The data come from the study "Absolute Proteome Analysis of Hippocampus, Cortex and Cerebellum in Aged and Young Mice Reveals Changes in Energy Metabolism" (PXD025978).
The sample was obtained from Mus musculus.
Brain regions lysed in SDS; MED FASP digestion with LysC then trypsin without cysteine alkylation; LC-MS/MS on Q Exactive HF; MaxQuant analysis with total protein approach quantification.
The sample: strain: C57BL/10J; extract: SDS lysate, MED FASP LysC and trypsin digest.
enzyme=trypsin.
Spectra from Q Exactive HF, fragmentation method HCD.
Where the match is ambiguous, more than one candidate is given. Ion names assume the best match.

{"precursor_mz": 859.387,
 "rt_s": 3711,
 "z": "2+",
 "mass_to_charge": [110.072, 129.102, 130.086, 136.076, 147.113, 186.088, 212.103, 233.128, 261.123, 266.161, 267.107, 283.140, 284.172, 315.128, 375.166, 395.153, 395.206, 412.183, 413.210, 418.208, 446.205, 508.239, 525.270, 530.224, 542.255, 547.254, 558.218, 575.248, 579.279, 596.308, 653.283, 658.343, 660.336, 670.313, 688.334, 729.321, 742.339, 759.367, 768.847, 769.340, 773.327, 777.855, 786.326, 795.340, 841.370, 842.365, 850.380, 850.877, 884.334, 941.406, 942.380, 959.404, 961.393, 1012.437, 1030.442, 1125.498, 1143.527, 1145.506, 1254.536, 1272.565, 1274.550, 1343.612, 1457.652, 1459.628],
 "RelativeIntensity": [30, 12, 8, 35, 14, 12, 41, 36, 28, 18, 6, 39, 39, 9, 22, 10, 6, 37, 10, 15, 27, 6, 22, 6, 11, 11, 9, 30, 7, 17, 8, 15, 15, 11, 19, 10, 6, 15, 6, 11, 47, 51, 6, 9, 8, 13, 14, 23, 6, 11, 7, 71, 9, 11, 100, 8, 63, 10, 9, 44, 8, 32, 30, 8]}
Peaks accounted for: 147.113 y1, 284.172 y2, 413.210 y3, 542.255 y4, 670.313 y5, 773.327 y6, 959.404 y7, 1030.442 y8, 1143.527 y9, 1272.565 y10, 1343.612 y11, 1457.652 y12, 729.321 y12^2, 777.855 y13^2, 261.123 b2, 375.166 b3, 446.205 b4, 575.248 b5, 688.334 b6, 759.367 b7, 786.326 b13^2, 129.102 y1-18, 130.086 y1-17, 266.161 y2-18, 395.206 y3-18, 653.283 y5-17, 941.406 y7-18, 942.380 y7-17, 1012.437 y8-18, 768.847 y13-18^2, 769.340 y13-17^2, 558.218 b5-17, 742.339 b7-17, 233.128 a2, 418.208 a4, 547.254 a5, 660.336 a6, 850.380 parent-18^2, 850.877 parent-17^2, 186.088 internal NA, 212.103 internal PN, 267.107 internal EH, 283.140 internal PNA, 315.128 internal NAE, 412.183 internal PNAE, 525.270 internal PNAEL, 596.308 internal PNAELA, 110.072 imm. H, 136.076 imm. Y
Leading candidate: YPNAELAWCQEEHK
Confidence: almost certain
Other candidates: n/a
Mods: none
Elemental formula: C76H108N20O24S
Bonds covered: 13 of 13
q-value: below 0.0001
From protein: 2-oxoglutarate dehydrogenase complex component E1 (Ogdh, Q60597)
Location: 948-961
Organism: Mus musculus
Precursor neutral mass: 1716.759 Da
Order not fixed by the main ion series: none